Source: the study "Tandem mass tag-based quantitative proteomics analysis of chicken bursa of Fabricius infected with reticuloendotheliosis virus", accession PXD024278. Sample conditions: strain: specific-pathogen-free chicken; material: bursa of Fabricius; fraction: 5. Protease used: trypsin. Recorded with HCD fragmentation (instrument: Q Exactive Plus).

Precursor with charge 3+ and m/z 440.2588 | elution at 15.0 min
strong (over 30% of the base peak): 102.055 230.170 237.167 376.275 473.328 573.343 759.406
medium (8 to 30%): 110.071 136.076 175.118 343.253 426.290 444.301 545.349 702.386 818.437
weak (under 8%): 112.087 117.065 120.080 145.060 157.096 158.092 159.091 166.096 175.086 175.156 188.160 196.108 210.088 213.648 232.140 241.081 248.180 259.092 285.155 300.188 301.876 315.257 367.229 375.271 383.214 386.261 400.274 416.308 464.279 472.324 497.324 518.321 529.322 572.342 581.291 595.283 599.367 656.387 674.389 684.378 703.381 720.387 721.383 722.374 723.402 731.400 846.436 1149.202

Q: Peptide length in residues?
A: Residues: 8.

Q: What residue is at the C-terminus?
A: It is lysine (K).

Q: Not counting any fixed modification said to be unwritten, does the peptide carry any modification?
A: Yes, this peptide has a TMT 6/10/11-plex tag on the N-terminus and a TMT 6/10/11-plex tag on K8.

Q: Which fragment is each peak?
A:
376.275  y1 +K[+229.1629]
473.328  y2 +P
237.167  y2^2
343.253  b1 +[+229.1629]-L
444.301  b2 +T
573.343  b3 +E
702.386  b4 +E
759.406  b5 +G
846.436  b6 +S
599.367  y4-H2O
300.188  y4-H2O^2
426.290  b2-H2O
684.378  b4-H2O
315.257  a1
416.308  a2
545.349  a3
674.389  a4
117.065  int(GS-CO)
145.060  int(GS)
241.081  int(EE-H2O)
259.092  int(EE)
102.055  immonium E
230.170  cleaved tag

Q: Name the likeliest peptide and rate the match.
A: [+229.1629]-LTEEGSPK[+229.1629]
How sure: 0.99